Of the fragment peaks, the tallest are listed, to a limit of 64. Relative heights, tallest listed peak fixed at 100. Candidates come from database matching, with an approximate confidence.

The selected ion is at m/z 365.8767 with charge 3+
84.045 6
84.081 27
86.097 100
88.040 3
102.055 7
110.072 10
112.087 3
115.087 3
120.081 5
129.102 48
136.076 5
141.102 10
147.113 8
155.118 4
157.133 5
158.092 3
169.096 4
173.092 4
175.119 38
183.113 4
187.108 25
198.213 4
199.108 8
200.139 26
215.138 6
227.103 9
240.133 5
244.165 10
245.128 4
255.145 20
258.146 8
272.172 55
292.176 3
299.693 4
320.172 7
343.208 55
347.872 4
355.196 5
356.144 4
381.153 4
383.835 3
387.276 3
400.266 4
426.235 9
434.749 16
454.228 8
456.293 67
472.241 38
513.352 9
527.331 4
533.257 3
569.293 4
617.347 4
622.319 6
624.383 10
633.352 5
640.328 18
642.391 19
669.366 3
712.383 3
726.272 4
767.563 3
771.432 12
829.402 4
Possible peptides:
1) DVKEPALAPR: confident, 99%
Modifications: none
Chemical formula: C48H82N14O15
Calculated mass: 1094.6084 Da
Explained intensity: 68%
Cleavages seen: 6 of 9
Protein: Uncharacterized protein (SMACR_12071, A0A8S8ZY69)
Location: 728-737
Measured neutral mass: 1094.608 Da
Order taken from the database: D1-E4
Annotated peaks:
84.045 6 imm. E-H2O
84.081 27 imm. K-NH3
86.097 100 imm. L/I
88.040 3 a1+
102.055 7 imm. E
110.072 10 unassigned
112.087 3 imm. R-NH3
115.087 3 unassigned
120.081 5 unassigned
129.102 48 unassigned
136.076 5 unassigned
141.102 10 internal PA-CO
147.113 8 unassigned
155.118 4 unassigned
157.133 5 unassigned
158.092 3 y1-NH3+
169.096 4 internal PA
173.092 4 unassigned
175.119 38 y1+
183.113 4 unassigned
187.108 25 a2+
198.213 4 unassigned
199.108 8 internal EP-CO
200.139 26 unassigned
215.138 6 unassigned
227.103 9 internal EP
240.133 5 internal KE-H2O
244.165 10 unassigned
245.128 4 unassigned
255.145 20 y2-NH3+
258.146 8 internal KE
272.172 55 y2+
292.176 3 unassigned
299.693 4 unassigned
320.172 7 unassigned
343.208 55 y3+
347.872 4 unassigned
355.196 5 internal KEP
356.144 4 unassigned
381.153 4 unassigned
383.835 3 unassigned
387.276 3 unassigned
400.266 4 unassigned
426.235 9 internal KEPA
434.749 16 unassigned
454.228 8 b4-H2O+
456.293 67 y4+
472.241 38 b4+
513.352 9 unassigned
527.331 4 y5+
533.257 3 unassigned
569.293 4 b5+
617.347 4 unassigned
622.319 6 b6-H2O+
624.383 10 y6+
633.352 5 unassigned
640.328 18 b6+
642.391 19 unassigned
669.366 3 unassigned
712.383 3 unassigned
726.272 4 unassigned
767.563 3 unassigned
771.432 12 unassigned
829.402 4 unassigned

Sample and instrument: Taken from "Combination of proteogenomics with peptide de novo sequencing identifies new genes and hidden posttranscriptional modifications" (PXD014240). The sample material stems from Sordaria macrospora. Sample details: strain: R19027 (wild type); genotype: wild type; genome: PRJNA391581; material: mycelium; time: 7 days; medium: BMM liquid medium; method: trypsin digestion, pH 8. Protein digestion was performed with trypsin.